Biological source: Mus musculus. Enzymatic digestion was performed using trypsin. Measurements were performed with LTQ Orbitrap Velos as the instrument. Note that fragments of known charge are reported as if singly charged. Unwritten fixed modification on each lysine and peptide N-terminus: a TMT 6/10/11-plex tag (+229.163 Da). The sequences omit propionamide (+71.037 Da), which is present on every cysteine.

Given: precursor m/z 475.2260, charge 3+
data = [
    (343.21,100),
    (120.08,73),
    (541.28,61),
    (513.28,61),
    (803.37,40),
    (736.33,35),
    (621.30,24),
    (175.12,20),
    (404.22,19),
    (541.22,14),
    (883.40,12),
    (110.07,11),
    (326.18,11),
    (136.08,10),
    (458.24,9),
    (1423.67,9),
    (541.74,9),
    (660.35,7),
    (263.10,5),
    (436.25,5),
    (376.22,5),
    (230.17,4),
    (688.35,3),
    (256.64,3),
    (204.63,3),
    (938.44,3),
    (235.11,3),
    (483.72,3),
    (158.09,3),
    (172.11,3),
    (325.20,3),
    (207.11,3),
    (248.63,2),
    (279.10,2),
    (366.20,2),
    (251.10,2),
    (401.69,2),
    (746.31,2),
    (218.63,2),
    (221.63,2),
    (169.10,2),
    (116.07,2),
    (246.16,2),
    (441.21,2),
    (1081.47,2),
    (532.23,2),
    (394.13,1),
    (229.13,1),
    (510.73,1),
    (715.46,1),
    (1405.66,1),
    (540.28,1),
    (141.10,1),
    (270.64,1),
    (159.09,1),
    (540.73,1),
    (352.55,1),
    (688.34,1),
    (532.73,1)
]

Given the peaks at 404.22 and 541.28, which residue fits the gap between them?
gap=137.06; residue=histidine (H); residue mass=137.06

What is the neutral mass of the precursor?
1422.656 Da. Working: subtract the proton mass 1.00728 from the m/z, then multiply by 3.

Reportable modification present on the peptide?
Negative.

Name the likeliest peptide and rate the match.
CHFDYDPAR [almost certain, 99%]

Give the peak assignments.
{"110.07": "immonium H", "120.08": "immonium F", "136.08": "immonium Y", "141.10": "int(PA-CO)", "158.09": "y1-NH3", "169.10": "int(PA)", "172.11": "y3(2+)", "175.12": "y1", "229.13": "y2-NH3", "230.17": "tag ion", "235.11": "int(FD-CO)", "246.16": "y2", "251.10": "int(DY-CO)", "263.10": "int(FD)", "279.10": "int(DY)", "325.20": "y3-H2O", "326.18": "y3-NH3", "343.21": "y3", "376.22": "a1", "394.13": "int(DYD)", "404.22": "b1", "441.21": "y4-NH3", "458.24": "y4", "483.72": "b5(2+)", "510.73": "y8(2+)", "513.28": "a2", "532.23": "b6-H2O(2+)", "541.28": "b2", "621.30": "y5", "660.35": "a3", "688.35": "b3", "736.33": "y6", "803.37": "b4", "883.40": "y7", "1081.47": "b6", "1423.67": "precursor"}

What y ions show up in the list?
y1, y2, y3, y4, y5, y6, y7 and y8.

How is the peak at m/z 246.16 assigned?
Identity of m/z 246.16: y2 - the last 2 residues (AR), charge 1+.